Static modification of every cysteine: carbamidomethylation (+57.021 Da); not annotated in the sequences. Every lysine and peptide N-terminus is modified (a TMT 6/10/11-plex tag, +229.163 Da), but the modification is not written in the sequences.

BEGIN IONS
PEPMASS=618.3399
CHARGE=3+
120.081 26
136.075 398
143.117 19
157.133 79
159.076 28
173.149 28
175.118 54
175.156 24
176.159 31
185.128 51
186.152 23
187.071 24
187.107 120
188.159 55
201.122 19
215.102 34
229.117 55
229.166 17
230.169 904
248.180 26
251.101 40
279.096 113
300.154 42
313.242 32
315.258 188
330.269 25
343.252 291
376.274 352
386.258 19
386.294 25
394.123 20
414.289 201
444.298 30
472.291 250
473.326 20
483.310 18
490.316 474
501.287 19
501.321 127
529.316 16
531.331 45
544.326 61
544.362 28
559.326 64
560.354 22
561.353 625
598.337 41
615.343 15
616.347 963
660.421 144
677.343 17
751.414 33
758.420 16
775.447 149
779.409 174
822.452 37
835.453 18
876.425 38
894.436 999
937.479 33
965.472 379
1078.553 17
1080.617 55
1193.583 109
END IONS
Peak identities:
- Y immonium, 136.075
- internal-AL-CO, 157.133
- internal-AS, 159.076
- internal-AL, 185.128
- internal-DA, 187.071
- internal-DV-CO, 187.107
- internal-LD-CO, 201.122
- internal-DV, 215.102
- internal-LD, 229.117
- tag ion, 230.169
- internal-DY-CO, 251.101
- internal-DY, 279.096
- internal-DAL, 300.154
- a1, 315.258
- b1, 343.252
- y1, 376.274
- a2, 386.294
- internal-DYD, 394.123
- b2, 414.289
- a3, 473.326
- b3-H2O, 483.310
- y2, 490.316
- b3, 501.321
- y3-NH3, 544.326
- y3, 561.353
- b4-H2O, 598.337
- b4, 616.347
- y4, 660.421
- a5, 751.414
- y5-NH3, 758.420
- y5, 775.447
- b5, 779.409
- b6-H2O, 876.425
- b6, 894.436
- a7, 937.479
- b7, 965.472
- b8, 1078.553
- b9, 1193.583
Rank 1: LASDYDALDVANK
Reliability: 99%
Monoisotopic mass: 1851.9984 Da; Bonds covered: 12 of 12

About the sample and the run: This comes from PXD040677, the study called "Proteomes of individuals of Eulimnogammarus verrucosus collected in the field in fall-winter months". Experimental condition: organism: Eulimnogammarus verrucosus; material: whole body; setting: lake littoral, field collected. The protein sample was treated with trypsin for digestion. Data acquired on Q Exactive HF. Charge deconvolution was applied to those fragments whose charge was readable.